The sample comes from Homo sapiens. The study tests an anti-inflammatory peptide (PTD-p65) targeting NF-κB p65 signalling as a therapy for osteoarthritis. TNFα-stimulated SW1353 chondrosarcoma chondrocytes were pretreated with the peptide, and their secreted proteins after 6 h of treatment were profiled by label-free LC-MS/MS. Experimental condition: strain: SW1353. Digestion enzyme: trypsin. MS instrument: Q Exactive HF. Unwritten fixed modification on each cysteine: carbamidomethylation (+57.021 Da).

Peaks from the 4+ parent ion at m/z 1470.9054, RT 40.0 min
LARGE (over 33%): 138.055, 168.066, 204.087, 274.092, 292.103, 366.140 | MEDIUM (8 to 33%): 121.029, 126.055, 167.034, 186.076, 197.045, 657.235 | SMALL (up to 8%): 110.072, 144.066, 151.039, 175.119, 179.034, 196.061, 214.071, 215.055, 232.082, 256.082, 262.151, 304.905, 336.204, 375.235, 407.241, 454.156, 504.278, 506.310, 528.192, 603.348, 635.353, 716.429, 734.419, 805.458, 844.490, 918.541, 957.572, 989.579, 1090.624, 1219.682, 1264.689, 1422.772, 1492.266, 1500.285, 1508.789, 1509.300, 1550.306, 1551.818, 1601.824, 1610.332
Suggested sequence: VVHAVEVALATFNAESNGSYLQLVEISR plus an N-glycan near 2864 Da; its composition is open
Confidence in the match: high, 90%
What each peak is: imm H 110.072, HexNAc fragment oxonium 138.055, HexNAc fragment oxonium 144.066, HexNAc-2H2O oxonium 168.066, y(1) 175.119, HexNAc-H2O oxonium 186.076, HexNAc oxonium 204.087, y(2) 262.151, b(3) 336.204, HexHexNAc oxonium 366.140, y(3) 375.235, b(4) 407.241, y(4) 504.278, b(5) 506.310, Hex2HexNAc oxonium 528.192, y(5) 603.348, b(6) 635.353, y(6) 716.429, b(7) 734.419, b(8) 805.458, y(7) 844.490, b(9) 918.541, y(8) 957.572, b(10) 989.579, b(11) 1090.624, b(12)-H2O 1219.682, y(11) 1264.689, b(14) 1422.772, Y0(2+) 1508.789, Y0(2+) 13C 1509.300, b(15) 1551.818, Y1(2+) 1610.332